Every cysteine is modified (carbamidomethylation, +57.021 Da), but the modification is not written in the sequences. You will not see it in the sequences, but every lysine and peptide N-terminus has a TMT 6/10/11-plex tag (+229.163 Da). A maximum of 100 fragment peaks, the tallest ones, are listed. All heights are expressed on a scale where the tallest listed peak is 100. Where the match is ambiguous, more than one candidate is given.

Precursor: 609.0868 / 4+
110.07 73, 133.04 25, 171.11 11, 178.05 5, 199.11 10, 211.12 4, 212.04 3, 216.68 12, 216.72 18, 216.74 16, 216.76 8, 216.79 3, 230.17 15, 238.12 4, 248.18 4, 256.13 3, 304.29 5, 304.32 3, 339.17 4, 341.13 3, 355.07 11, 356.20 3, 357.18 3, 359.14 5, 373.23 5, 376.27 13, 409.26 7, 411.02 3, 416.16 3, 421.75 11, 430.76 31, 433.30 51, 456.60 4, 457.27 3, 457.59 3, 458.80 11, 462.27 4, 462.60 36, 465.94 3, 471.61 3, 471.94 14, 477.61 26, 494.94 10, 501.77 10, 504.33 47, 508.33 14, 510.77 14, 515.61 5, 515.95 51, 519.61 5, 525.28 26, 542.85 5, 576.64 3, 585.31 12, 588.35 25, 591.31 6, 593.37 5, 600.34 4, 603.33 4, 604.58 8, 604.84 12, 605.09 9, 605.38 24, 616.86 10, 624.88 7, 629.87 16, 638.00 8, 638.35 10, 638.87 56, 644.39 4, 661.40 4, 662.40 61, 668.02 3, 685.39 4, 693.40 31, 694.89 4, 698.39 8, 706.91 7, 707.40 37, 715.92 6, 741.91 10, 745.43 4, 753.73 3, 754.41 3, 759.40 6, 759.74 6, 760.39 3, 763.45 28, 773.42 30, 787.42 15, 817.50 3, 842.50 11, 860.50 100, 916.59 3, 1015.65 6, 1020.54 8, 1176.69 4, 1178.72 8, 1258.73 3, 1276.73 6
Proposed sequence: TKEVVCTHCPTGTAGK
Conf.: near certain
Close rivals: none
PTMs: only the fixed ones; Theoretical neutral mass: 2432.3124 Da; Precursor mass error: +2.3 ppm; Intensity explained: 65%; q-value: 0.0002; Organism: Rattus norvegicus; Observed mass: 2432.318 Da
Annotation: 860.50 (y7), 110.07 (Imm-H), 662.40 (y5), 638.87 (b7++), 433.30 (y2), 504.33 (y3), 707.40 (b8++), 430.76 (y7++), 763.45 (y6), 525.28 (b9+++), 588.35 (b6++), 133.04 (Imm-C(cam)), 605.38 (y4), 629.87 (b7-H2O++), 230.17 (whole tag), 787.42 (b9++), 508.33 (b5++), 510.77 (y8++), 471.94 (b8+++), 376.27 (y1), 604.84 (p-NH3++++), 458.80 (b4++), 171.11 (int. PT-CO), 421.75 (y7-H2O++), 842.50 (y7-H2O), 199.11 (int. PT), 501.77 (y8-H2O++), 605.09 (p-NH3++++ 13C), 1020.54 (y8), 698.39 (b8-H2O++), 604.58 (p-H2O++++), 409.26 (b3++), 1015.65 (b5), 1276.73 (b7), 591.31 (b11+++), 373.23 (y6-H2O++), 359.14 (int. CPT), 745.43 (y6-H2O), 238.12 (int. PTG-H2O), 644.39 (y5-H2O), 256.13 (int. PTG), 357.18 (int. PTGT), 341.13 (int. CPT-H2O), 1258.73 (b7-H2O), 916.59 (b4)

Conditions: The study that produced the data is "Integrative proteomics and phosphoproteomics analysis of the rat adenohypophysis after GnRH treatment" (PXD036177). Sample origin: Rattus norvegicus. Sample conditions: material: adenohypophysis; multiplexed conditions: negative control and GnRH (gonadorelin) treated. The protease here was trypsin. Acquired on Q Exactive HF with HCD.